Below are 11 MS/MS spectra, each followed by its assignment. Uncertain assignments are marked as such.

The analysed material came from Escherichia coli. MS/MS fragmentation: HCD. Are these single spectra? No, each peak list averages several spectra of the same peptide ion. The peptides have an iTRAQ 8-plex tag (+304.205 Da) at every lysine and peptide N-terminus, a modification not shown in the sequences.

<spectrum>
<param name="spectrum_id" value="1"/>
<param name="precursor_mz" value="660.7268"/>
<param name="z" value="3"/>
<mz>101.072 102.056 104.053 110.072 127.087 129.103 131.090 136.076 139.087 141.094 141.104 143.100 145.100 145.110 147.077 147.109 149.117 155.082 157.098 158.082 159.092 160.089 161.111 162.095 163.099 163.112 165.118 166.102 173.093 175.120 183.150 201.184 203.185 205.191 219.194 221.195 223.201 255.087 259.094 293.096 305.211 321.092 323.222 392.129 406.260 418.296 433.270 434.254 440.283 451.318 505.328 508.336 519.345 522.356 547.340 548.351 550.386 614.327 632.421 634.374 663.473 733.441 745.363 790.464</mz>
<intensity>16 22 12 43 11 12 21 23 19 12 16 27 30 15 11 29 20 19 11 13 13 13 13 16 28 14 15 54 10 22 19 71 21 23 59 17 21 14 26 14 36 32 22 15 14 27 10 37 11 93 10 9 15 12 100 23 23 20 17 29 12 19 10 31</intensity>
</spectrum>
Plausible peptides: {"TVEVGPLAN(+0.98)MLVK": "high"}
Modifications: deamidation on N9 | Cleavages seen: 9 of 12 | Protein: Hydrogenase-2 large chain (hybC, P0ACE0) | Protein positions: 374-386
Fragment matches: 451.32 [y1], 550.39 [y2], 663.47 [y3], 547.34 [y7^2], 406.26 [b1], 505.33 [b2], 634.37 [b3], 733.44 [b4], 790.46 [b5], 102.06 [E immonium], 104.05 [M immonium], 305.21 [tag ion]

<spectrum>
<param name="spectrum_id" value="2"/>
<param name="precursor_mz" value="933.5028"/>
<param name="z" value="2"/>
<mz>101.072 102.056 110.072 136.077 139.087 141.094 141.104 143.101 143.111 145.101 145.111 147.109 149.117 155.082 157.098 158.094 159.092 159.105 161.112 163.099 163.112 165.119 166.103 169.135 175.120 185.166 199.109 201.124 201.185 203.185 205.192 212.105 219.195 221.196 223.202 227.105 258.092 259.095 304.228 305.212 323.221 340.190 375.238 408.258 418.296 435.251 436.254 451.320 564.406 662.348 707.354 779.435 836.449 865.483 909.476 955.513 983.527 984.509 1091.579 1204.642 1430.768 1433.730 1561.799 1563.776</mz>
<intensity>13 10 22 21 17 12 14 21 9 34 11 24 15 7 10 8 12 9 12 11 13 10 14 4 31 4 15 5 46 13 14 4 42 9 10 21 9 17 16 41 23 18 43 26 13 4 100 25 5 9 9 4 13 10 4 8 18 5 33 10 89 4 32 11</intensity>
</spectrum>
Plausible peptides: {"MPELPELVYDSLR": "high"}
Modifications: only the fixed ones | Cleavages seen: 6 of 12 | Protein: Probable protein kinase UbiB (ubiB, P0A6A0) | Protein positions: 461-473
Fragment matches: 175.12 [y1], 375.24 [y3], 865.48 [y7], 1091.58 [y9], 1204.64 [y10], 1430.77 [y12], 436.25 [b1], 662.35 [b3], 158.09 [y1-NH3], 983.53 [b6-H2O], 408.26 [a1], 340.19 [internal PEL], 102.06 [E immonium], 136.08 [Y immonium], 305.21 [tag ion]

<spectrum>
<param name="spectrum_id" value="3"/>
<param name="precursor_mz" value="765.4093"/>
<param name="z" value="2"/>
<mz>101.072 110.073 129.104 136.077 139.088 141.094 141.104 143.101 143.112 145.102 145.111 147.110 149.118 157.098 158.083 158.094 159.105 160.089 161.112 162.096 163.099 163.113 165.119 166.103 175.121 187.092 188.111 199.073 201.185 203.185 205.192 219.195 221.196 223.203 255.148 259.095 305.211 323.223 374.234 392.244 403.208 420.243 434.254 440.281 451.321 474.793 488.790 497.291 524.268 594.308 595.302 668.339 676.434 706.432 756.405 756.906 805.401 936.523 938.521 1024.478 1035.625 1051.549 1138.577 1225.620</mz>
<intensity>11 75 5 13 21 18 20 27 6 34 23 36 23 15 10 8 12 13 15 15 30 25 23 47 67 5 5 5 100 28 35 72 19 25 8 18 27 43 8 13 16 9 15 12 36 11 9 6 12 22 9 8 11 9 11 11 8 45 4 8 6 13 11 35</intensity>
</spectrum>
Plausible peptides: {"SSN(+0.98)TETFVAIR": "high"}
Modifications: deamidation on N3 | Cleavages seen: 5 of 10 | Protein: Glucose-6-phosphate 1-dehydrogenase (zwf, P0AC53) | Protein positions: 310-320
Fragment matches: 175.12 [y1], 706.43 [y6], 936.52 [y8], 1051.55 [y9], 1138.58 [y10], 392.24 [b1], 594.31 [b3], 158.09 [y1-NH3], 1225.62 [b9-NH3], 756.41 [precursor-H2O^2], 756.91 [precursor-NH3^2], 305.21 [tag ion], 595.30 [b3 isotope]

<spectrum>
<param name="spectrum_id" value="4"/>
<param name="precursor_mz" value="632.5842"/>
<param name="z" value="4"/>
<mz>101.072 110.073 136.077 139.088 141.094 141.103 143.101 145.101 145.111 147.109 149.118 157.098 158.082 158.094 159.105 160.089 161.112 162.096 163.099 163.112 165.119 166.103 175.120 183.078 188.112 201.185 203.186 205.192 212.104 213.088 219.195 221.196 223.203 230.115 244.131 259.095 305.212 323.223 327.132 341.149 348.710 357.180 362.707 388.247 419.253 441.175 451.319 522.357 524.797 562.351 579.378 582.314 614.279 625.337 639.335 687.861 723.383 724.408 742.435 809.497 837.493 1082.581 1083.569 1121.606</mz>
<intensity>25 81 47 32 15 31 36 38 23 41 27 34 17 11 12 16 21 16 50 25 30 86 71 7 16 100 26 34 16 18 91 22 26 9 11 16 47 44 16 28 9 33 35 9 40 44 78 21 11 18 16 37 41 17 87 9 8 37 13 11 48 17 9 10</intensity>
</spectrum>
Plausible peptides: {"NAPHLPNDNPAPDQYQK": "high"}
Modifications: only the fixed ones | Cleavages seen: 11 of 16 | Protein: Uncharacterized sulfatase YdeN (ydeN, P77318) | Protein positions: 283-299
Fragment matches: 451.32 [y1], 579.38 [y2], 742.44 [y3], 1082.58 [y6], 419.25 [b1], 724.41 [b4], 362.71 [b4^2], 837.49 [b5], 524.80 [b7^2], 582.31 [b8^2], 639.34 [b9^2], 687.86 [b10^2], 723.38 [b11^2], 562.35 [y2-NH3], 809.50 [a5], 327.13 [internal PND], 341.15 [internal PDQ], 441.18 [internal PNDN], 101.07 [Q immonium], 110.07 [H immonium], 136.08 [Y immonium], 305.21 [tag ion], 1083.57 [y6 isotope]

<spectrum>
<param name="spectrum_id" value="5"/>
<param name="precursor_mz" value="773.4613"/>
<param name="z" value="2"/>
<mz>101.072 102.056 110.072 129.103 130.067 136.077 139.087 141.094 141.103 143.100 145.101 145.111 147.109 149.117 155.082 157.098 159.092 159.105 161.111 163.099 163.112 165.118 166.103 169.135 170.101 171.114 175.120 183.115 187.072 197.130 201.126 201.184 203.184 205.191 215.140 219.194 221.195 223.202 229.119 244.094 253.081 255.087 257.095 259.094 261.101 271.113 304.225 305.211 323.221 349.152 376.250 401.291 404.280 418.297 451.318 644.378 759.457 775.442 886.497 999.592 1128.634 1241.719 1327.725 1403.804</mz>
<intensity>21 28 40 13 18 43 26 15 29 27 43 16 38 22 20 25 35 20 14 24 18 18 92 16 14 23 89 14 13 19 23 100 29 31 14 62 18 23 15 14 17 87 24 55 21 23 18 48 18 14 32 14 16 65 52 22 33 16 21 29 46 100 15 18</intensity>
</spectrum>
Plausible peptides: {"LELIENEILR": "high"}
Modifications: only the fixed ones | Cleavages seen: 6 of 9 | Protein: 2-oxoadipate dioxygenase/decarboxylase (ydcJ, P76097) | Protein positions: 133-142
Fragment matches: 175.12 [y1], 401.29 [y3], 644.38 [y5], 886.50 [y7], 999.59 [y8], 1128.63 [y9], 418.30 [b1], 102.06 [E immonium], 305.21 [tag ion]

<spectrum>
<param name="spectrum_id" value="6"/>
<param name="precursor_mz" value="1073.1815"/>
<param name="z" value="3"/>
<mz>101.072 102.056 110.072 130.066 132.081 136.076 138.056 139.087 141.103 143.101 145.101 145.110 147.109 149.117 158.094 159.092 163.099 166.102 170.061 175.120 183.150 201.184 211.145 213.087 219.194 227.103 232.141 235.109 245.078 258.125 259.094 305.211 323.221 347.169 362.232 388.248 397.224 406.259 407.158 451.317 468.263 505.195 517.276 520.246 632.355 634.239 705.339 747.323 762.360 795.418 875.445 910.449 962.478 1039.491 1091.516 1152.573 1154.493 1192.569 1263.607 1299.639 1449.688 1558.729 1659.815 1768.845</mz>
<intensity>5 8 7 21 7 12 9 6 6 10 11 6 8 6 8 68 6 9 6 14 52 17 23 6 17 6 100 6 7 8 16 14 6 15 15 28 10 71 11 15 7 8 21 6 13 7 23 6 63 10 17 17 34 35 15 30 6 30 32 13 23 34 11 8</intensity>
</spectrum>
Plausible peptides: {"TPEYDELFSGDPIWATESIGGMGLDGR": "high"}
Modifications: only the fixed ones | Cleavages seen: 20 of 26 | Protein: Formate acetyltransferase 1 (pflB, P09373) | Protein positions: 321-347
Fragment matches: 175.12 [y1], 232.14 [y2], 347.17 [y3], 517.28 [y5], 705.34 [y7], 762.36 [y8], 875.45 [y9], 962.48 [y10], 1091.52 [y11], 1192.57 [y12], 1263.61 [y13], 1449.69 [y14], 1659.82 [y16], 406.26 [b1], 632.36 [b3], 795.42 [b4], 910.45 [b5], 1039.49 [b6], 1152.57 [b7], 1299.64 [b8], 1558.73 [b11], 1768.85 [b13], 158.09 [y1-NH3], 183.15 [internal PI-CO], 211.15 [internal PI], 213.09 [internal DP], 227.10 [internal PE], 235.11 [internal FS], 245.08 [internal DE], 258.13 [internal WA], 397.22 [internal PIW], 407.16 [internal FSGD], 468.26 [internal PIWA], 505.20 [internal PEYD], 634.24 [internal PEYDE], 747.32 [internal PEYDEL], 102.06 [E immonium], 136.08 [Y immonium], 159.09 [W immonium], 305.21 [tag ion]

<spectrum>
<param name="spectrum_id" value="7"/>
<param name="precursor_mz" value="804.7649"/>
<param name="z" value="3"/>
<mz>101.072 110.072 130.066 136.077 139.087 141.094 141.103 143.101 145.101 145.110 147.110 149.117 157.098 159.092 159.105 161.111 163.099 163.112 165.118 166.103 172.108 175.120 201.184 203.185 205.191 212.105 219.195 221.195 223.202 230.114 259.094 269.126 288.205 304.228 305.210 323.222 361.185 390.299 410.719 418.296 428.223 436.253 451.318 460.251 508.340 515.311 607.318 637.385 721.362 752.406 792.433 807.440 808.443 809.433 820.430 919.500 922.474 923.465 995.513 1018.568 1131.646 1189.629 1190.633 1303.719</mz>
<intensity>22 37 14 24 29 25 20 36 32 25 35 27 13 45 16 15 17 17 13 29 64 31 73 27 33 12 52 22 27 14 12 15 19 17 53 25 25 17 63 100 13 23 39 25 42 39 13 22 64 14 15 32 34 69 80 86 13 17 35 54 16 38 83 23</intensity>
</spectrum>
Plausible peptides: {"MGNNVVVLGTQWGDEGK": "high"}
Modifications: only the fixed ones | Cleavages seen: 13 of 16 | Protein: Adenylosuccinate synthetase (purA, P0A7D4) | Protein positions: 1-17
Fragment matches: 451.32 [y1], 508.34 [y2], 637.39 [y3], 752.41 [y4], 809.43 [y5], 995.51 [y6], 436.25 [b1], 607.32 [b3], 721.36 [b4], 820.43 [b5], 919.50 [b6], 1018.57 [b7], 1131.65 [b8], 792.43 [a5], 101.07 [Q immonium], 159.09 [W immonium], 305.21 [tag ion]

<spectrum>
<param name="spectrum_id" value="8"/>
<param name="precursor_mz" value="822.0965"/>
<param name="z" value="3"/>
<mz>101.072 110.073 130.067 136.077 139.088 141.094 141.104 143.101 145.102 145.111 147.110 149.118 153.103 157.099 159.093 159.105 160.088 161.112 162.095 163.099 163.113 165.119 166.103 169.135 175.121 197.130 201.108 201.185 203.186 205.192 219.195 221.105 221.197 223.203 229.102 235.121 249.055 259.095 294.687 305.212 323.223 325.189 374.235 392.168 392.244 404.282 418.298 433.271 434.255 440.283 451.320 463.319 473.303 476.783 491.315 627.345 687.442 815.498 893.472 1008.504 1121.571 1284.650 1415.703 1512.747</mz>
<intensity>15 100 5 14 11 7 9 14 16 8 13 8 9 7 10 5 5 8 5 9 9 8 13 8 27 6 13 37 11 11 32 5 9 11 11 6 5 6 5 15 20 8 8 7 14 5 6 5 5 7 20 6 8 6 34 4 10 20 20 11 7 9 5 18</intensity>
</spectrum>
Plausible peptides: {"SVPVQHPMYIDGQFVTWR": "high"}
Modifications: only the fixed ones | Cleavages seen: 11 of 17 | Protein: Lactaldehyde dehydrogenase (aldA, P25553) | Protein positions: 2-19
Fragment matches: 175.12 [y1], 893.47 [y7], 1008.50 [y8], 1121.57 [y9], 1284.65 [y10], 1415.70 [y11], 1512.75 [y12], 392.24 [b1], 491.32 [b2], 687.44 [b4], 815.50 [b5], 476.78 [b6^2], 473.30 [b2-H2O], 463.32 [a2], 169.14 [internal VP-CO], 197.13 [internal VP], 201.11 [internal PM-CO], 229.10 [internal PM], 235.12 [internal HP], 325.19 [internal PVQ], 392.17 [internal PMY], 101.07 [Q immonium], 110.07 [H immonium], 136.08 [Y immonium], 159.09 [W immonium], 305.21 [tag ion]

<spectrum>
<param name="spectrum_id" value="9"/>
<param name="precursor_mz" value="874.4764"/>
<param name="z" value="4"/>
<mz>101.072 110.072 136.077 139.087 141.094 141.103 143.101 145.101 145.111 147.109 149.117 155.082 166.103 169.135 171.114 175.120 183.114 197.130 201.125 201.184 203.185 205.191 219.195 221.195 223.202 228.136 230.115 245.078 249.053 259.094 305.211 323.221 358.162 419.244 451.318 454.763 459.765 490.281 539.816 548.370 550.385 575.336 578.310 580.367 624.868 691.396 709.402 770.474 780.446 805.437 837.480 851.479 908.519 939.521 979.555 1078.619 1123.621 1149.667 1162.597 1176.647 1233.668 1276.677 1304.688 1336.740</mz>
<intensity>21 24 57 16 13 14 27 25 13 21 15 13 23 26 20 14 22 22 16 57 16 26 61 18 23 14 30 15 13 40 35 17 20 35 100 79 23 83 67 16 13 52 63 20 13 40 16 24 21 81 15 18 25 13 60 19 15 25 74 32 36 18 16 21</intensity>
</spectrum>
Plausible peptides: {"SADINLEDLITQEDVVVTLSHQGYVK": "fairly high"}
Modifications: only the fixed ones | Cleavages seen: 9 of 25 | Protein: DNA gyrase subunit A (gyrA, P0AES4) | Protein positions: 525-550
Fragment matches: 451.32 [y1], 550.39 [y2], 770.47 [y4], 1336.74 [y9], 939.52 [y14^2], 578.31 [b3], 691.40 [b4], 805.44 [b5], 1162.60 [b8], 709.40 [y10-H2O^2], 358.16 [internal LED], 101.07 [Q immonium], 110.07 [H immonium], 136.08 [Y immonium], 305.21 [tag ion]

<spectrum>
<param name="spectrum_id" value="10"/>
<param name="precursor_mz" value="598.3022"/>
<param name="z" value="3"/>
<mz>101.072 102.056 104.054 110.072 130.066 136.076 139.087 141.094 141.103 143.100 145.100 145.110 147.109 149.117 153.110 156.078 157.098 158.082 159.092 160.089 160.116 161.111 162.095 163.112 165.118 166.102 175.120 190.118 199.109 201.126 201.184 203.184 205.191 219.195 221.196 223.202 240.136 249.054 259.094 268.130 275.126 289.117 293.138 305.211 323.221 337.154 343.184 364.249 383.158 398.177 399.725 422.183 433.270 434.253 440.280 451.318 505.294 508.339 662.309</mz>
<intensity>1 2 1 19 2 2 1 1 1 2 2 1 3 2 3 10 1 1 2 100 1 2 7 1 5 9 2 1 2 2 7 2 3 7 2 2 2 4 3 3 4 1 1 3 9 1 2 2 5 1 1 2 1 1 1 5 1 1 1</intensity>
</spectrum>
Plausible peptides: {"Q(-17.03)GVDLNSIEWAHH": "low"}
Fragment matches: 156.08 [y1], 293.14 [y2], 275.13 [y2-H2O], 102.06 [E immonium], 110.07 [H immonium], 159.09 [W immonium], 305.21 [tag ion]

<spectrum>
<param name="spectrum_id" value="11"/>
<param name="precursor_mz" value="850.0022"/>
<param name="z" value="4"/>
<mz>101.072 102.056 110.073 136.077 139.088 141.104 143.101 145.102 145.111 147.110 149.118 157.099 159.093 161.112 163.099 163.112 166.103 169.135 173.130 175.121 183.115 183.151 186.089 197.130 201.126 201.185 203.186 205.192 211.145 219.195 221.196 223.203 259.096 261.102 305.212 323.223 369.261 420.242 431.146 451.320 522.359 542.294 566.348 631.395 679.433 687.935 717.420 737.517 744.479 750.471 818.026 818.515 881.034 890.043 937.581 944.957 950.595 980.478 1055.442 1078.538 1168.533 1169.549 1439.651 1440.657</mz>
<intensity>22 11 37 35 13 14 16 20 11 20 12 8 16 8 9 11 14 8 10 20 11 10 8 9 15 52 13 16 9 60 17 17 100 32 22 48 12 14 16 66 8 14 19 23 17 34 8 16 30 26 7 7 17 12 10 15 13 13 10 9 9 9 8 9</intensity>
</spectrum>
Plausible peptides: {"KPLANELLFGSLVDGGQVTVALDK": "fairly high"}
Modifications: only the fixed ones | Cleavages seen: 10 of 23 | Protein: ATP-dependent Clp protease ATP-binding subunit ClpA (clpA, P0ABH9) | Protein positions: 714-737
Fragment matches: 451.32 [y1], 566.35 [y2], 679.43 [y3], 750.47 [y4], 950.60 [y6], 737.52 [b1], 369.26 [b1^2], 631.40 [b6^2], 687.94 [b7^2], 744.48 [b8^2], 890.04 [b11^2], 881.03 [b11-H2O^2], 937.58 [b12-H2O^2], 101.07 [Q immonium], 102.06 [E immonium], 305.21 [tag ion]